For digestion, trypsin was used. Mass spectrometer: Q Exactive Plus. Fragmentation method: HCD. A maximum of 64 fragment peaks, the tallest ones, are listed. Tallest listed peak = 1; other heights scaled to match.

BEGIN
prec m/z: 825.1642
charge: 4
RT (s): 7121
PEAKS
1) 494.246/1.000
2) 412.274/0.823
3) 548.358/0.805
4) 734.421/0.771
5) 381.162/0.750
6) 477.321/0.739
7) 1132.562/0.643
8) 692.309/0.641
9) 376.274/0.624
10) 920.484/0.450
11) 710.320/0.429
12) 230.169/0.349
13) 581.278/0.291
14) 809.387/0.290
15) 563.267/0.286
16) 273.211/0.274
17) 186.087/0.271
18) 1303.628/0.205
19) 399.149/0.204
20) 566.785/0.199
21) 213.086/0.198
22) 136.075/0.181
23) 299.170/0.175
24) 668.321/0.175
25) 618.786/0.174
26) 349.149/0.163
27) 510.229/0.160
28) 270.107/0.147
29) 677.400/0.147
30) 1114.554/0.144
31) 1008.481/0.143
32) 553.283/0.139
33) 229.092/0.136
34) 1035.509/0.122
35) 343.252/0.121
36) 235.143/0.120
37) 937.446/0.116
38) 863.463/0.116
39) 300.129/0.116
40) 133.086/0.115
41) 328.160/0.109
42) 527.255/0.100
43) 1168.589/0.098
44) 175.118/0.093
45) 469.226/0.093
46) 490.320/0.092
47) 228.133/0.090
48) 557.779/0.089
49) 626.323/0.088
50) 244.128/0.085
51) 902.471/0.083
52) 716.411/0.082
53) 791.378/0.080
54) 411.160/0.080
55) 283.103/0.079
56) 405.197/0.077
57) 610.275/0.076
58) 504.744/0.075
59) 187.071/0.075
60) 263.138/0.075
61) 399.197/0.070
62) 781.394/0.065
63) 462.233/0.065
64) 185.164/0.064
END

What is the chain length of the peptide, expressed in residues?
Length: 27 residues.

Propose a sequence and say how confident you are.
[TMT6plex]-C[Trioxidation]ISEVQANNVVLGQYVGNPDGEGEATK[TMT6plex] (confidence 90%)

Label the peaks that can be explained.
m/z 136.075: Y immonium
m/z 186.087: internal AN
m/z 187.071: internal GE
m/z 213.086: internal PD
m/z 228.133: internal VQ
m/z 229.092: internal NN
m/z 230.169: intact tag
m/z 235.143: internal YV-CO
m/z 263.138: internal YV
m/z 270.107: internal PDG
m/z 299.170: internal VQA
m/z 300.129: internal ANN
m/z 328.160: internal NNV
m/z 349.149: internal GQY
m/z 376.274: y1
m/z 381.162: b1
m/z 399.149: internal PDGE
m/z 399.197: internal ANNV
m/z 462.233: internal LGQY
m/z 477.321: y2
m/z 494.246: b2
m/z 548.358: y3
m/z 553.283: a3
m/z 557.779: y9-H2O++
m/z 563.267: b3-H2O
m/z 566.785: y9++
m/z 581.278: b3
m/z 677.400: y4
m/z 692.309: b4-H2O
m/z 710.320: b4
m/z 716.411: y5-H2O
m/z 734.421: y5
m/z 781.394: a5
m/z 791.378: b5-H2O
m/z 809.387: b5
m/z 863.463: y6
m/z 902.471: y7-H2O
m/z 920.484: y7
m/z 937.446: b6
m/z 1008.481: b7
m/z 1035.509: y8
m/z 1114.554: y9-H2O
m/z 1132.562: y9
m/z 1303.628: y11